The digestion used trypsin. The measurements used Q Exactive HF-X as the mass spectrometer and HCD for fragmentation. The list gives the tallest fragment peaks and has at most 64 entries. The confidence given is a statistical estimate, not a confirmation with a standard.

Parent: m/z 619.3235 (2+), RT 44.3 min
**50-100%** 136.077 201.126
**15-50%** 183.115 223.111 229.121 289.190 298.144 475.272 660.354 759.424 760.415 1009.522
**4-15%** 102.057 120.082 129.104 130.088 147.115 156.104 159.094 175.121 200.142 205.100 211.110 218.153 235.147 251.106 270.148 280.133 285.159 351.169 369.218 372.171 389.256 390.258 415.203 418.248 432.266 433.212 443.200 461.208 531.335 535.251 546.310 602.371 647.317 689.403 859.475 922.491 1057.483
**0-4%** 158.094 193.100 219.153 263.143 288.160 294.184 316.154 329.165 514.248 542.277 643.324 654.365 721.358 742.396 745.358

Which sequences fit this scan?
  EVSYVNAWAAK (very high, 99%)

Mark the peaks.
102.057 [a1]; 129.104 [y1-H2O]; 130.088 [y1-NH3]; 136.077 [imm Y]; 147.115 [y1]; 159.094 [imm W]; 200.142 [y2-H2O]; 201.126 [a2]; 211.110 [b2-H2O]; 218.153 [y2]; 223.111 [internal SY-CO]; 229.121 [b2]; 235.147 [internal YV-CO]; 251.106 [internal SY]; 263.143 [internal YV]; 285.159 [internal VNA]; 288.160 [a3]; 289.190 [y3]; 298.144 [b3-H2O]; 316.154 [b3]; 329.165 [internal AWA]; 372.171 [internal NAW]; 461.208 [b4-H2O]; 475.272 [y4]; 546.310 [y5]; 643.324 [y6-NH3]; 660.354 [y6]; 742.396 [y7-NH3]; 745.358 [b7-H2O]; 759.424 [y7]; 922.491 [y8]; 1009.522 [y9]

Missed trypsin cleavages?
No site was missed.